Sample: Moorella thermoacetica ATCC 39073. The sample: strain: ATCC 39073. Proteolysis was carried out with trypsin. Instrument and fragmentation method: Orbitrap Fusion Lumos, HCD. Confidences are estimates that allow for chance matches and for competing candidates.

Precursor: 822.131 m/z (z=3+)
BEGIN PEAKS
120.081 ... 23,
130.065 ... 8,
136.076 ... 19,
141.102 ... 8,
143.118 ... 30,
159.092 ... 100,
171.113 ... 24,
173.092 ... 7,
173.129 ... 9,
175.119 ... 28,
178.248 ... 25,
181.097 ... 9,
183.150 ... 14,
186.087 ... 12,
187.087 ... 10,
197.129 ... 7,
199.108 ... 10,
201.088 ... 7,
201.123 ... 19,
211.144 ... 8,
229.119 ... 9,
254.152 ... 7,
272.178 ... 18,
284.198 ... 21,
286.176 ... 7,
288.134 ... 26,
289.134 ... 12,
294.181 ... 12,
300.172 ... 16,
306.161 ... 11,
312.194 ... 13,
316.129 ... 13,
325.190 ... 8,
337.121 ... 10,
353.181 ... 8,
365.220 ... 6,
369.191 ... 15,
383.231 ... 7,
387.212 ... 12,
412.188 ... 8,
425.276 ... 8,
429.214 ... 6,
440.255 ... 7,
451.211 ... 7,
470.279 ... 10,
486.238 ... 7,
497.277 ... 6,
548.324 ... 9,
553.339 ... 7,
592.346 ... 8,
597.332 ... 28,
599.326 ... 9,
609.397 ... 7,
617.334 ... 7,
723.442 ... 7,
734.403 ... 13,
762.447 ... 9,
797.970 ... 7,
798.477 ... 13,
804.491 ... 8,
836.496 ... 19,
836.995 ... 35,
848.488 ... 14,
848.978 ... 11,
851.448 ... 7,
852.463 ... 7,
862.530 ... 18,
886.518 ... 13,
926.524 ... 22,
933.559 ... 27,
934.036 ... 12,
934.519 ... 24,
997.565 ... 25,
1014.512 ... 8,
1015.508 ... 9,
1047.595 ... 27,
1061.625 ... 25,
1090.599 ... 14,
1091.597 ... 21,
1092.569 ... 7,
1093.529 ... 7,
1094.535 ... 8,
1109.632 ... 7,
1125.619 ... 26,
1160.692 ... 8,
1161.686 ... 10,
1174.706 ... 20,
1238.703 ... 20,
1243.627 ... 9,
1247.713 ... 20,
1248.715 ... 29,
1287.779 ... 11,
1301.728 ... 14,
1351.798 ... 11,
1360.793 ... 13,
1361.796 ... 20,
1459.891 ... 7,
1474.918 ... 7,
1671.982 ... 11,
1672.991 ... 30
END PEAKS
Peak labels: 159.092 [imm(W)]; 143.118 [a2]; 175.119 [y1]; 933.559 [y18^2]; 1125.619 [y10]; 997.565 [y9]; 1061.625 [y10-CH4SO]; 171.113 [b2]; 926.524 [y8]; 284.198 [b3]; 1174.706 [y11-CH4SO]; 1238.703 [y11]; 862.530 [y8-CH4SO]; 848.488 [y16^2]; 798.477 [y6]; 1351.798 [y12]; 470.279 [b4]; 599.326 [b5]; 548.324 [y4]; 762.447 [y14^2]; 797.970 [y15^2]; 852.463 [b8-H2O]; 486.238 [int(WEAV)]; 286.176 [int(TAL)]; 1459.891 [y14-CH4SO]; 429.214 [int(LWE)]
Proposed peptides: {"GILWEAVTATALLQAGAHILLM(+15.99)R": "near certain, 99%"}
Theoretical neutral mass: 2463.3672 Da | Bonds covered: 15 of 22 | Protein: Corrinoid/iron-sulfur protein small subunit (acsD, Q07341) | Precursor neutral mass: 2463.371 Da